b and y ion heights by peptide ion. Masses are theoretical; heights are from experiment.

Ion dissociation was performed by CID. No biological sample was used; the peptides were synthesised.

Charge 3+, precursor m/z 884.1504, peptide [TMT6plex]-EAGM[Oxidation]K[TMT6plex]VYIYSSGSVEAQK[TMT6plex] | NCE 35
376.276   16 [y1]
496.286   5 [b5²⁺]
504.334   11 [y2]
545.820   11 [b6²⁺]
575.371   21 [y3]
627.352   16 [b7²⁺]
642.835   16 [y10²⁺]
683.894   21 [b8²⁺]
704.414   26 [y4]
765.426   21 [b9²⁺]
803.482   11 [y5]
808.942   11 [b10²⁺]
830.443   11 [y13²⁺]
852.458   100 [b11²⁺]
924.484   11 [b13²⁺]
947.536   11 [y7]
974.018   11 [b14²⁺]
1034.568   11 [y8]
1038.540   16 [b15²⁺]
1121.600   16 [y9]
1138.088   11 [b17²⁺]
1284.663   11 [y10]

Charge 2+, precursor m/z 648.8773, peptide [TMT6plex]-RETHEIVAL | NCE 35
377.214   6 [b4²⁺]
386.271   2 [b1]
441.735   39 [b5²⁺]
498.277   65 [b6²⁺]
515.314   2 [b2]
547.811   100 [b7²⁺]
583.330   55 [b8²⁺]
616.362   7 [b3]
753.421   2 [b4]
782.441   1 [y7]
882.463   3 [b5]
995.547   3 [b6]

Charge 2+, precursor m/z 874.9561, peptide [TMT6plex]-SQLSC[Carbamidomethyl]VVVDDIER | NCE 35
304.162   2 [y2]
317.202   6 [b1]
417.246   58 [y3]
445.261   25 [b2]
532.273   100 [y4]
552.771   1 [y9²⁺]
558.345   23 [b3]
645.377   14 [b4]
647.299   32 [y5]
746.368   14 [y6]
805.408   13 [b5]
845.436   23 [y7]
904.476   28 [b6]
944.505   8 [y8]
1003.544   33 [b7]
1102.613   19 [b8]
1104.535   15 [y9]
1191.567   30 [y10]
1217.640   87 [b9]
1304.651   17 [y11]
1332.667   50 [b10]
1432.710   7 [y12]
1445.751   6 [b11]
1574.793   20 [b12]

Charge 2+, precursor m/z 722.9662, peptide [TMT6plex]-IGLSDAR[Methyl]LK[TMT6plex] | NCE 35
343.254   11 [b1]
365.760   25 [y4²⁺]
376.276   11 [y1]
400.276   7 [b2]
423.274   1 [y5²⁺]
478.790   5 [b7²⁺]
489.360   8 [y2]
513.360   12 [b3]
523.332   1 [y7²⁺]
535.332   4 [b8²⁺]
551.843   4 [y8²⁺]
600.392   6 [b4]
659.477   3 [y3]
715.419   100 [b5]
730.514   96 [y4]
786.456   2 [b6]
845.541   3 [y5]
932.573   8 [y6]
956.573   4 [b7]
1045.657   2 [y7]
1069.657   4 [b8]
1102.678   28 [y8]

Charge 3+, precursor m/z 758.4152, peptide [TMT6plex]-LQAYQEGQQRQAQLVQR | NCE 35
303.178   3 [y2]
343.254   8 [b1]
402.246   4 [y3]
471.313   11 [b2]
499.796   1 [y8²⁺]
515.330   7 [y4]
542.350   14 [b3]
563.826   3 [y9²⁺]
627.855   3 [y10²⁺]
643.389   6 [y5]
656.366   100 [y11²⁺]
705.413   17 [b4]
714.426   12 [y6]
716.381   14 [b10²⁺]
720.887   5 [y12²⁺]
780.410   7 [b11²⁺]
784.916   5 [y13²⁺]
815.929   5 [b12²⁺]
833.472   13 [b5]
842.484   13 [y7]
866.448   17 [y14²⁺]
879.958   22 [b13²⁺]
901.966   20 [y15²⁺]
936.500   39 [b14²⁺]
962.514   31 [b6]
965.996   50 [y16²⁺]
986.034   17 [b15²⁺]
1019.536   5 [b7]
1050.063   49 [b16²⁺]
1147.594   5 [b8]
1275.653   2 [b9]
1311.724   1 [y11]

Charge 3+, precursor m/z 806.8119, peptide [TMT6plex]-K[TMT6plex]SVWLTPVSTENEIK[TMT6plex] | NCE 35
337.734   3 [b2²⁺]
376.276   27 [y1]
387.268   5 [b3²⁺]
480.308   17 [b4²⁺]
489.360   19 [y2]
536.850   27 [b5²⁺]
587.428   100 [b1]
618.402   6 [y3]
623.348   15 [y9²⁺]
635.900   4 [b7²⁺]
674.460   10 [b2]
685.434   19 [b8²⁺]
728.950   14 [b9²⁺]
732.445   18 [y4]
773.529   11 [b3]
779.474   9 [b10²⁺]
843.995   13 [b11²⁺]
861.488   10 [y5]
901.017   13 [b12²⁺]
916.504   1 [y14²⁺]
959.608   3 [b4]
962.536   11 [y6]
965.538   22 [b13²⁺]
1022.080   18 [b14²⁺]
1049.568   20 [y7]
1072.692   11 [b5]
1148.636   3 [y8]
1173.740   25 [b6]
1245.689   36 [y9]
1270.792   3 [b7]
1346.736   6 [y10]
1369.861   3 [b8]
1456.893   11 [b9]
1459.821   4 [y11]

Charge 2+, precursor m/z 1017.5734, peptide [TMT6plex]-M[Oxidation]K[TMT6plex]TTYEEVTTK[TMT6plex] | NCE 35
376.276   55 [y1]
377.206   3 [b1]
468.266   7 [y6²⁺]
477.323   27 [y2]
578.371   99 [y3]
600.321   5 [y8²⁺]
614.836   2 [b6²⁺]
677.440   100 [y4]
728.892   13 [b8²⁺]
734.464   9 [b2]
779.415   4 [b9²⁺]
806.482   44 [y5]
829.939   96 [b10²⁺]
835.511   13 [b3]
935.525   36 [y6]
936.559   33 [b4]
1098.588   31 [y7]
1099.622   39 [b5]
1199.636   61 [y8]
1228.665   59 [b6]
1300.683   55 [y9]
1357.707   40 [b7]
1456.776   57 [b8]
1557.823   12 [b9]
1657.941   17 [y10]
1658.871   34 [b10]

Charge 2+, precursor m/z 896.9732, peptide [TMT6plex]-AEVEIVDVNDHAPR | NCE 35
272.172   3 [y2]
301.207   6 [b1]
343.209   3 [y3]
430.250   25 [b2]
462.220   1 [y8²⁺]
480.268   100 [y4]
529.318   14 [b3]
595.295   3 [y5]
658.361   41 [b4]
709.338   6 [y6]
725.872   6 [b11²⁺]
761.391   11 [b12²⁺]
771.445   30 [b5]
808.406   67 [y7]
809.917   32 [b13²⁺]
870.513   23 [b6]
923.433   16 [y8]
985.540   72 [b7]
1022.501   16 [y9]
1084.609   11 [b8]
1135.585   16 [y10]
1198.652   5 [b9]
1264.628   13 [y11]
1313.679   60 [b10]
1363.696   11 [y12]
1450.738   5 [b11]
1492.739   5 [y13]
1521.775   4 [b12]
1618.827   3 [b13]